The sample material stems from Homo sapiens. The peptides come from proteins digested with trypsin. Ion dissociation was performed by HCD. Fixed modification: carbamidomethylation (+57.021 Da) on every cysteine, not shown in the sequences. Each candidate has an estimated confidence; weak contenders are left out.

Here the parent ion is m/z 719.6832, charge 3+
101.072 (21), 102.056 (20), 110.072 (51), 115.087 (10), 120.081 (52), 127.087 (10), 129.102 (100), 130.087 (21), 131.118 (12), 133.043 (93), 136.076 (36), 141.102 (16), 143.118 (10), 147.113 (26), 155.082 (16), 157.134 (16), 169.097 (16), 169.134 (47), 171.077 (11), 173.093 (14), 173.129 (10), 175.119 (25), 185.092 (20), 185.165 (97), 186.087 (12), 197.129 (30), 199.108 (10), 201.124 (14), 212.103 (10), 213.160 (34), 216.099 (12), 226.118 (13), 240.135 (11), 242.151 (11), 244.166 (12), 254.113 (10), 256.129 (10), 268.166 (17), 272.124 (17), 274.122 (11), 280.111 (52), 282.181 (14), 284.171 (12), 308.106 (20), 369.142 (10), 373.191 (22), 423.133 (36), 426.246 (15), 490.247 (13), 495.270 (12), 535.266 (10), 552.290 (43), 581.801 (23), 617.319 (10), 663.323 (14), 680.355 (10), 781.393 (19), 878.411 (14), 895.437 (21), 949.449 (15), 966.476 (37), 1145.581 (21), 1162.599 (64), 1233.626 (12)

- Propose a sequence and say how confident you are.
  VLCFDSTTAPVANTQGPNHK
Estimated confidence: almost certain

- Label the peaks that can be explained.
  147.113 = y1 +K | 284.171 = y2 +H | 495.270 = y4 +PN | 552.290 = y5 +G | 680.355 = y6 +Q | 781.393 = y7 +T | 895.437 = y8 +N | 966.476 = y9 +A | 1162.599 = y11 +PV | 581.801 = y11++ | 1233.626 = y12 +A | 617.319 = y12++ | 213.160 = b2 +VL | 373.191 = b3 +C | 129.102 = y1-H2O | 130.087 = y1-NH3 | 535.266 = y5-NH3 | 663.323 = y6-NH3 | 878.411 = y8-NH3 | 949.449 = y9-NH3 | 1145.581 = y11-NH3 | 185.165 = a2 | 127.087 = internal GP-CO | 141.102 = internal AP-CO | 155.082 = internal GP | 169.097 = internal AP | 169.134 = internal PV-CO | 173.093 = internal TA | 186.087 = internal AN | 197.129 = internal PV | 212.103 = internal PN | 216.099 = internal NT | 268.166 = internal APV | 274.122 = internal LC | 280.111 = internal CF-CO | 308.106 = internal CF | 423.133 = internal CFD | 101.072 = Q immonium | 110.072 = H immonium | 120.081 = F immonium | 133.043 = C(cam) immonium

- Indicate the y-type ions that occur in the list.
  y1, y2, y4, y5, y6, y7, y8, y9, y11 and y12.

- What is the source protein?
  Protein NPAT (NPAT, Q14207), residues 1063 to 1082.